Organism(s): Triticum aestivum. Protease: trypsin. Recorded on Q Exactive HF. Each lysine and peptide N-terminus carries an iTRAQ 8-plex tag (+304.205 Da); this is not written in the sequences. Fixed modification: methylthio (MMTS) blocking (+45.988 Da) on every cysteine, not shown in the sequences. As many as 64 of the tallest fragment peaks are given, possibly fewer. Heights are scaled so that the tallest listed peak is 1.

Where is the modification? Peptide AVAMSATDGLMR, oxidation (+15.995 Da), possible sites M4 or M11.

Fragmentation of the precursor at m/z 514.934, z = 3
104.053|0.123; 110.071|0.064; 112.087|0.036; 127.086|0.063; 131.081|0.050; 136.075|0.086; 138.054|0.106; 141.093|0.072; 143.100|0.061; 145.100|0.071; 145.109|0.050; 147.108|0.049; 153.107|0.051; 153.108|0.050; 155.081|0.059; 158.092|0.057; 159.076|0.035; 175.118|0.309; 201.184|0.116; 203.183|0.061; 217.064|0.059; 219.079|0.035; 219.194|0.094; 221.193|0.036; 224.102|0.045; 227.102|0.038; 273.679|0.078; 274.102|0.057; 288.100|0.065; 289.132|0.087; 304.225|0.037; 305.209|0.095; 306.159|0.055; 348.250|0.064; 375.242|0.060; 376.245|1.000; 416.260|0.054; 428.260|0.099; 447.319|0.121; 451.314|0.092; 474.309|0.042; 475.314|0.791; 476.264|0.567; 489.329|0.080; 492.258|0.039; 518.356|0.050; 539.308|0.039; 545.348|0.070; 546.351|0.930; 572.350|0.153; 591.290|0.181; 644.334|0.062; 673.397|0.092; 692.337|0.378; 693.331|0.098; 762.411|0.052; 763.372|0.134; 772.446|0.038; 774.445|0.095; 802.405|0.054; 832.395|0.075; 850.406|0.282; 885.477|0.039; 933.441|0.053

Ion evidence (y4 at 476.264, y6 at 692.337 and y8 at 850.406) fits M4, not M11. The site is M4, that is, AVAM(+15.99)SATDGLMR.

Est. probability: 0.99
Fragment matches:
376.245	b1
546.351	b3
475.314	b2
476.264	y4
692.337	y6
175.118	y1
850.406	y8
591.290	y5
763.372	y7
104.053	imm(M)
447.319	a2
305.209	cleaved tag
289.132	y2-NH3
832.395	y8-H2O
348.250	a1
274.102	internal-TDG
158.092	y1-NH3
306.159	y2
933.441	y9-CH4SO
762.411	b5-H2O
131.081	internal-SA-CO
518.356	a3
112.087	imm(R-NH3)
159.076	internal-SA
219.079	internal-AM(+15.99)